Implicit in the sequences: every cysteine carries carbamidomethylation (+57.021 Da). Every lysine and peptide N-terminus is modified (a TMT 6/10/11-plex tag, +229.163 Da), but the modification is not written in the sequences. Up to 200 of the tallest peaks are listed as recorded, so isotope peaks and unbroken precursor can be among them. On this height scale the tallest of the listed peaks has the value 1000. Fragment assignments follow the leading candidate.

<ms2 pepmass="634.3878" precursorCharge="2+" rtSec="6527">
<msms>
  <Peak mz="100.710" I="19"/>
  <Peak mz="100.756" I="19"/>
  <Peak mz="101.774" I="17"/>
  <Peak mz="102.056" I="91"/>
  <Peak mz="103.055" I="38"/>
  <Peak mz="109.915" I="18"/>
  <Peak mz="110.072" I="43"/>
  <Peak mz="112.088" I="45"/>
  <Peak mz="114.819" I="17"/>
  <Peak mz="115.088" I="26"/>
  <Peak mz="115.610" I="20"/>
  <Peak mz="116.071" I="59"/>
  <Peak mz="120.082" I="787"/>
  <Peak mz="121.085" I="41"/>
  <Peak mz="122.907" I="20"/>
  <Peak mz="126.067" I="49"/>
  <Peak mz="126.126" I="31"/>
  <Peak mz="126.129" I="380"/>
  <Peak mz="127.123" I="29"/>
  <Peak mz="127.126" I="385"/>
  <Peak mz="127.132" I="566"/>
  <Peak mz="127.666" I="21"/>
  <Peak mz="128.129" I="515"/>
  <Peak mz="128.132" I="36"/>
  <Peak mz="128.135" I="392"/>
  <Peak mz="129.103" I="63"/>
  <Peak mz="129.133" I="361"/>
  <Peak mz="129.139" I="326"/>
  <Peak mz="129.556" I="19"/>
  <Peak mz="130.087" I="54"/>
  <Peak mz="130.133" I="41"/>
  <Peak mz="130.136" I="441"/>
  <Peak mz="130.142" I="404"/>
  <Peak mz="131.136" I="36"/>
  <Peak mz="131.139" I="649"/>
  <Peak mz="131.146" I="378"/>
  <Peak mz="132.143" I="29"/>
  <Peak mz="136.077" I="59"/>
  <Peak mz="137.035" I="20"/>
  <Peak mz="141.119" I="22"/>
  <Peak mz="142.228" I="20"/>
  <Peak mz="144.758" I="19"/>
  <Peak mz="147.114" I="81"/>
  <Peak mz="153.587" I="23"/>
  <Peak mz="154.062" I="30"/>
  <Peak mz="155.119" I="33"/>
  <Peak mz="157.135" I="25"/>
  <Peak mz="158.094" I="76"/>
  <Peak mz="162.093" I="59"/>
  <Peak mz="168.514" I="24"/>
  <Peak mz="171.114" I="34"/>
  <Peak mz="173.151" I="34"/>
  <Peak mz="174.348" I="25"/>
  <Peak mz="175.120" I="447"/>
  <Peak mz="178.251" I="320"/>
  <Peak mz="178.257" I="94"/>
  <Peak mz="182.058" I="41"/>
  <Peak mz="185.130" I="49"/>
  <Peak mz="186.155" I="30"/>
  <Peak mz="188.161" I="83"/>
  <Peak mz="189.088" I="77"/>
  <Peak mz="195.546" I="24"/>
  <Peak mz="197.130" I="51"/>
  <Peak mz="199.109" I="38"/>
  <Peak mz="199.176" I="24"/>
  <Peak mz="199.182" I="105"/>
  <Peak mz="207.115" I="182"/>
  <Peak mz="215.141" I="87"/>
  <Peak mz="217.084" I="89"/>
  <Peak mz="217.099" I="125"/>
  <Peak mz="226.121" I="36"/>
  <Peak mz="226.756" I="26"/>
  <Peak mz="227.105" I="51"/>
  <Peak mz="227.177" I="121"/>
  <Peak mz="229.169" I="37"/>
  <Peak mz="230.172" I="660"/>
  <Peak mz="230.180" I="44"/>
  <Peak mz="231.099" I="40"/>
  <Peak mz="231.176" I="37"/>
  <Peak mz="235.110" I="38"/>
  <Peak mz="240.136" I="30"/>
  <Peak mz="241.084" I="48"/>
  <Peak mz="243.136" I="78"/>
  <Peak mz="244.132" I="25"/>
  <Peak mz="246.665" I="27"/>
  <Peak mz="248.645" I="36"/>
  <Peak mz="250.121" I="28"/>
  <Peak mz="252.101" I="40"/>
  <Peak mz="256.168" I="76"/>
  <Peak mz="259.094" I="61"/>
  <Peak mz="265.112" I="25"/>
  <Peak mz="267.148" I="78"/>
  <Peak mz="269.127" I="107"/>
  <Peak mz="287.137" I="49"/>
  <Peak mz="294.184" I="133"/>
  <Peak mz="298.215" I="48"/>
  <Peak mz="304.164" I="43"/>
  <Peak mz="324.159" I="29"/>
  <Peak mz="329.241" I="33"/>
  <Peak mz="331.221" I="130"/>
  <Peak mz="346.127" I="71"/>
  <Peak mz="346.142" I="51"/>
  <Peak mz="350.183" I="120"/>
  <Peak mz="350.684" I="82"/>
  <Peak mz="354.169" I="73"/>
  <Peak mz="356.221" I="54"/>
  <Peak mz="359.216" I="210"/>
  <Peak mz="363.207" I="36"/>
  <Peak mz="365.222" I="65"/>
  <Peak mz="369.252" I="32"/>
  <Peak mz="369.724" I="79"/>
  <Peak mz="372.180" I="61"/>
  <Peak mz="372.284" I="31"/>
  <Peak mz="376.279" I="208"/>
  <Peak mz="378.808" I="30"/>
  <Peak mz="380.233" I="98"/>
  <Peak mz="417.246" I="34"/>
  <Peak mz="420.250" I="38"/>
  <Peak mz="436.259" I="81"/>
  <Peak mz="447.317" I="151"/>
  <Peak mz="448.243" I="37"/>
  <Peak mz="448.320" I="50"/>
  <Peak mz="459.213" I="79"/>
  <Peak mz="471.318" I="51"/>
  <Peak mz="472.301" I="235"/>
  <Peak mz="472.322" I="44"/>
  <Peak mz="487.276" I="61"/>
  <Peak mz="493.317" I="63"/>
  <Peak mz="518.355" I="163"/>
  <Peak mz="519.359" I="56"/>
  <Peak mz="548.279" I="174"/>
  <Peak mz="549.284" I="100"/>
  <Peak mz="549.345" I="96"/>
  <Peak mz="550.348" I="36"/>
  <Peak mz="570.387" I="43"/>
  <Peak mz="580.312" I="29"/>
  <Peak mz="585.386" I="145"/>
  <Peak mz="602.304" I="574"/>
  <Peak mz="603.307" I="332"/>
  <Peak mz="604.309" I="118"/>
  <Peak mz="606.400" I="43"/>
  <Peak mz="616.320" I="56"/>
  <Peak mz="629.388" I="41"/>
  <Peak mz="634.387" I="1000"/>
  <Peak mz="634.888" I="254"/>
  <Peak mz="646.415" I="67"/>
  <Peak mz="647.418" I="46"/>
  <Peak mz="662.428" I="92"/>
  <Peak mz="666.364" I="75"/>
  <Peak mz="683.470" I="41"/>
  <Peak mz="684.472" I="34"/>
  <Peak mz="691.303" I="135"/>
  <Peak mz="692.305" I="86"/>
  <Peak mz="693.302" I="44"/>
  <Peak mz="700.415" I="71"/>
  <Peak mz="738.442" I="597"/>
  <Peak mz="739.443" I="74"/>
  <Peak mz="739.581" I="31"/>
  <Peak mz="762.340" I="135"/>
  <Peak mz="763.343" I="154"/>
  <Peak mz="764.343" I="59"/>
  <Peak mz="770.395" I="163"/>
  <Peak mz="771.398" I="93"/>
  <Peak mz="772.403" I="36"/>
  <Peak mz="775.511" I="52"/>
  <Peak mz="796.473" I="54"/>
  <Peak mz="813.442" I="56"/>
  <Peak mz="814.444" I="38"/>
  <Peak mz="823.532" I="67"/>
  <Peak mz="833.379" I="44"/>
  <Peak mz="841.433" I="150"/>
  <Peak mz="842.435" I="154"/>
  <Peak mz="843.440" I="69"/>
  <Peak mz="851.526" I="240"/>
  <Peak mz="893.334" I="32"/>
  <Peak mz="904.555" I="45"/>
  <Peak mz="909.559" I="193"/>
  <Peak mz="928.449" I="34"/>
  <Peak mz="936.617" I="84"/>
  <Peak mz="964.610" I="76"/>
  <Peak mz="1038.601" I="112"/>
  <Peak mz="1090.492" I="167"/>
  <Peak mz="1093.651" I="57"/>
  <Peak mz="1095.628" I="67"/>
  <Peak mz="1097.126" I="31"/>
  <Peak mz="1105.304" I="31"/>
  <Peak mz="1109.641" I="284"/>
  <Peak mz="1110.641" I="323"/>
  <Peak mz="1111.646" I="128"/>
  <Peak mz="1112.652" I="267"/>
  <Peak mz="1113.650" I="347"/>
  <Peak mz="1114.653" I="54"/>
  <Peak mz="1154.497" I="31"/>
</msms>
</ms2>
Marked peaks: [(634.387, "parent 2+"), (230.172, "tag ion"), (131.139, "reporter"), (738.442, "b4"), (127.132, "reporter"), (128.129, "reporter"), (175.120, "y1"), (130.136, "reporter"), (130.142, "reporter"), (128.135, "reporter"), (127.126, "reporter"), (126.129, "reporter"), (131.146, "reporter"), (129.133, "reporter"), (129.139, "reporter"), (634.888, "parent 2+ M+1"), (851.526, "b5"), (472.301, "b2"), (359.216, "b1"), (909.559, "y7"), (585.386, "b3"), (331.221, "a1"), (380.233, "int(LLH[+15.9949])"), (102.056, "imm E"), (936.617, "a6"), (369.724, "b4 2+"), (158.094, "y1-NH3"), (964.610, "b6"), (666.364, "y5-NH3"), (739.443, "b4 M+1"), (823.532, "a5"), (493.317, "int(LLH[+15.9949]L)"), (1093.651, "b7"), (796.473, "y6"), (356.221, "int(LLE)"), (287.137, "y2-NH3"), (112.088, "imm R-NH3"), (110.072, "imm H"), (304.164, "y2"), (130.133, "reporter"), (231.176, "tag ion M+1"), (128.132, "reporter"), (131.136, "reporter"), (417.246, "y3"), (126.126, "reporter"), (127.123, "reporter"), (132.143, "reporter M+1")]
Candidate peptides:
  ELLH[+15.9949]LLER 0.90
Formula: C54[13C]4H99N14[15N]O16; Protein match: Sulfite reductase, dissimilatory-type alpha subunit (Dhaf_0252, B8G0Q1); Protein's organism: Desulfitobacterium hafniense; Residues the ladder does not order: none

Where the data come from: Organism(s): Desulfitobacterium hafniense DCB-2. Enzyme: trypsin. Data were collected with HCD fragmentation on Orbitrap Fusion Lumos.